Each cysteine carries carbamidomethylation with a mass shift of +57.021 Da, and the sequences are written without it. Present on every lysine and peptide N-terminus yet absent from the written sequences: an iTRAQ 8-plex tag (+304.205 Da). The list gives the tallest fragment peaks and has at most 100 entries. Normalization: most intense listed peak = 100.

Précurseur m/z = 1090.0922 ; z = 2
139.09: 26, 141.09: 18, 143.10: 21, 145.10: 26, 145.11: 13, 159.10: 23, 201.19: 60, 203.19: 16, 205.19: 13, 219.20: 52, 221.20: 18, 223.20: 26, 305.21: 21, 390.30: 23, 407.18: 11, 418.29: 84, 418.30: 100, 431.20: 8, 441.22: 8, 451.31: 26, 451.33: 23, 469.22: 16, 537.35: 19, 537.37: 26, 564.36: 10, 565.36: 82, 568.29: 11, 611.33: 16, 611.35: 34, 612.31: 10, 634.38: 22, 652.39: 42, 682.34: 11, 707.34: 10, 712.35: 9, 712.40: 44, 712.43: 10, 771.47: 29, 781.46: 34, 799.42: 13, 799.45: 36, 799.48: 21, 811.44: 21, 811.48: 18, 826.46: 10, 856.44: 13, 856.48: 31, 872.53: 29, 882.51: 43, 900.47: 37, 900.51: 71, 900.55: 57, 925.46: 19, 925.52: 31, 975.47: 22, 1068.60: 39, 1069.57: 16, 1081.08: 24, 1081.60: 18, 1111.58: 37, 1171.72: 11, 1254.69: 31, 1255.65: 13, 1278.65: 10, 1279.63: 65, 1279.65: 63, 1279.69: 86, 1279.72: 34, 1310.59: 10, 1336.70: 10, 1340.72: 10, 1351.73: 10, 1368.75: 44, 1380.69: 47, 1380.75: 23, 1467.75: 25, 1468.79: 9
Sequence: LFSFTPAWNVTCK [99%]
Mods: only the fixed ones | Calculated monoisotopic mass: 2178.1757 Da | Bond coverage: 10 of 12 | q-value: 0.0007 | Protein: PYD and CARD domain containing (PYCARD, A0ABI7YZT8) | Protein positions: 162-174 | Taxon: Felis catus | Order not fixed by the main ion series: P6-A7, C12-K13
Peak annotations: 305.21 -> whole tag, 390.30 -> a1, 418.30 -> b1, 537.37 -> a2, 565.36 -> b2, 568.29 -> internal-PAWNV, 611.35 -> y2, 634.38 -> b3-H2O, 652.39 -> b3, 712.40 -> y3, 771.47 -> a4, 781.46 -> b4-H2O, 799.42 -> y11-NH3 2+, 799.48 -> b4, 811.48 -> y4, 882.51 -> b5-H2O, 900.51 -> b5, 925.52 -> y5, 1068.60 -> b7, 1081.08 -> p-H2O 2+, 1081.60 -> p-NH3 2+, 1111.58 -> y6, 1254.69 -> b8, 1279.69 -> y8, 1368.75 -> b9

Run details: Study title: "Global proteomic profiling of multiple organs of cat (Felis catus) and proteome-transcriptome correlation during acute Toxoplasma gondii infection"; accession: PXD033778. The material is from Felis catus. The sample: time: 7 days post-infection. Protein digestion was performed with trypsin. Acquisition instrument: TripleTOF 5600.